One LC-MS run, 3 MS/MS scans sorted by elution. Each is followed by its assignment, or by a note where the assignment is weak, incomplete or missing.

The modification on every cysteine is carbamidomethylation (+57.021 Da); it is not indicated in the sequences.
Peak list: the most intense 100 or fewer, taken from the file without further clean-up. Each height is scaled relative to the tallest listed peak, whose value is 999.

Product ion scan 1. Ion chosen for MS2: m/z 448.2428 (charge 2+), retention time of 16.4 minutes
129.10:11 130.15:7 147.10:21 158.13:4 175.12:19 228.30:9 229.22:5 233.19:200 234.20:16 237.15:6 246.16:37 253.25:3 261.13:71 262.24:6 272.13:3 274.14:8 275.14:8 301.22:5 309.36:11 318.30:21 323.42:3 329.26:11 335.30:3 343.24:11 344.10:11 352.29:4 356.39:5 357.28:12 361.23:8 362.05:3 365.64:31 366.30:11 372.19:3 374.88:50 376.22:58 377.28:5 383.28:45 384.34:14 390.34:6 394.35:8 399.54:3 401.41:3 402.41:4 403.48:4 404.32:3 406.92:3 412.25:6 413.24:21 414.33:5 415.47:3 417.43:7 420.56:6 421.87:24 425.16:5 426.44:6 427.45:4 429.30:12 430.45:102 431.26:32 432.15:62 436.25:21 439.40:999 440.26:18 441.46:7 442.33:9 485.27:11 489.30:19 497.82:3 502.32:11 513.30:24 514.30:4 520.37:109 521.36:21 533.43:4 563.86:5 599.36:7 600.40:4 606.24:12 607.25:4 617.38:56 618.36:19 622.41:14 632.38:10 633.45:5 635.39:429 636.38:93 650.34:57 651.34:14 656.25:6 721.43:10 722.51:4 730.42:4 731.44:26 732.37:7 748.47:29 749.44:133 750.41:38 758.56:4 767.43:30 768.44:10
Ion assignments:
- y1, 147.10
- y2, 246.16
- y3, 383.28
- y4, 520.37
- y5, 635.39
- y5^2+, 318.30
- y6, 748.47
- y6^2+, 374.88
- b2, 261.13
- b3, 376.22
- b4, 513.30
- b5, 650.34
- b6, 749.44
- y5-H2O, 617.38
- a2, 233.19
- precursor-H2O^2+, 439.40
- b3 isotope, 377.28
- y3 isotope, 384.34
- b4 isotope, 514.30
- y4 isotope, 521.36
- y5-H2O isotope, 618.36
- y5 isotope, 636.38
- b5 isotope, 651.34
- b6 isotope, 750.41
Top candidate: FIDHHVK
Est. probability: 95%
Theoretical neutral mass: 894.4712 Da; Precursor error: -0.2 ppm; Bonds covered: 6 of 6; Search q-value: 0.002

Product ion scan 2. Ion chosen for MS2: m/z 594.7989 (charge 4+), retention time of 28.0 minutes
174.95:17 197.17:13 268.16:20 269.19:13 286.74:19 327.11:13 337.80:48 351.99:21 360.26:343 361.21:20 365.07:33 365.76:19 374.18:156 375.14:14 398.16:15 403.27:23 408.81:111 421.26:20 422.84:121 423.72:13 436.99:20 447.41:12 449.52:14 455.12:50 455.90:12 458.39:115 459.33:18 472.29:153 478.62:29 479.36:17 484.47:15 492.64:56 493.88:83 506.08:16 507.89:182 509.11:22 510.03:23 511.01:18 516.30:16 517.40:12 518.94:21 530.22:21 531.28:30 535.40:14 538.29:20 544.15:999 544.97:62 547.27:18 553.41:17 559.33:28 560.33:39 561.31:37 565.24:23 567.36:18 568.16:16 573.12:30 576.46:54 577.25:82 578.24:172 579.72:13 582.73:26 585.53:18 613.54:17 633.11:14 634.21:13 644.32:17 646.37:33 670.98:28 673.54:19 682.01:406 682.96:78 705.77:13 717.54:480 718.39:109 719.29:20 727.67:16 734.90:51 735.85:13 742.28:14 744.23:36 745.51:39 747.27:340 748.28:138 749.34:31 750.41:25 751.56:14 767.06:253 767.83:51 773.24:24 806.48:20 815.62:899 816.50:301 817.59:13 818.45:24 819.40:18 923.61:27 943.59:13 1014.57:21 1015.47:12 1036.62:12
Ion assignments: none
Top candidate: no confident match

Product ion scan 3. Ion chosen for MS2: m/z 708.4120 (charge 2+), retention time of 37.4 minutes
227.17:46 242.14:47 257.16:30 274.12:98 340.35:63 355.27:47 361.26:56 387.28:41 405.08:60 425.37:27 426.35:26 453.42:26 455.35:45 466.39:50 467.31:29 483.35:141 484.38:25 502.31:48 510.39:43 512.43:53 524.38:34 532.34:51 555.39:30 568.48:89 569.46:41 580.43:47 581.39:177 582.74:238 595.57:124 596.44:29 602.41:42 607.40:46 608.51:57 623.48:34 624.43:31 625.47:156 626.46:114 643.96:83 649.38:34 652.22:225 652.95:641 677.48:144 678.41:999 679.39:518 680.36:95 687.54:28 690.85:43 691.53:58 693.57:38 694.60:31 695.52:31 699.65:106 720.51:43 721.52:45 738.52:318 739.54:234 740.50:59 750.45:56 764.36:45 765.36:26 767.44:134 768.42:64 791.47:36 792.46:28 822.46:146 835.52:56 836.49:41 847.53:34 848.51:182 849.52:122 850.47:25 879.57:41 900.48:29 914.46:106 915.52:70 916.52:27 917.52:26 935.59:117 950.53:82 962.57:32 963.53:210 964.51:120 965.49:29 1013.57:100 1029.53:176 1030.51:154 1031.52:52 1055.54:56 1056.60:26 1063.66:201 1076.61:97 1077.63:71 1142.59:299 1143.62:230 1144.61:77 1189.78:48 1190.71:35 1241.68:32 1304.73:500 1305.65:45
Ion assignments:
- y2, 274.12
- y3, 387.28
- y5, 679.39
- y6, 835.52
- y10^2+, 652.22
- b5, 581.39
- b7, 900.48
- b8, 1029.53
- b9, 1142.59
- b10, 1241.68
- y2-NH3, 257.16
- y7-H2O, 914.46
- y8-H2O, 1013.57
- b4-H2O, 466.39
- b6-NH3, 720.51
- precursor-H2O^2+, 699.65
- y5 isotope, 680.36
- b9 isotope, 1143.62
Top candidate: IDRVPRYELVR
Est. probability: 98%
Theoretical neutral mass: 1414.8045 Da; Precursor error: +3.5 ppm; Bonds covered: 7 of 10; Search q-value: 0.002

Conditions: The sample was prepared from Mycobacterium tuberculosis variant bovis BCG. The proteomes of membrane vesicles (extracellular vesicles) from Mycobacterium bovis BCG were compared between two culture conditions: static culture in Sauton's medium, used for vaccine production, and planktonic culture in Mueller-Hinton II broth. Two samples came from each condition. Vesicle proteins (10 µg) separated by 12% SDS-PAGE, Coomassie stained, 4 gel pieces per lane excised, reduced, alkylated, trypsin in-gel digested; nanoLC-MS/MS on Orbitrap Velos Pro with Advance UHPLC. The proteins were cleaved with trypsin. Which instrument? LTQ Orbitrap Velos Pro. Expect fragment mass errors of up to 0.5 m/z.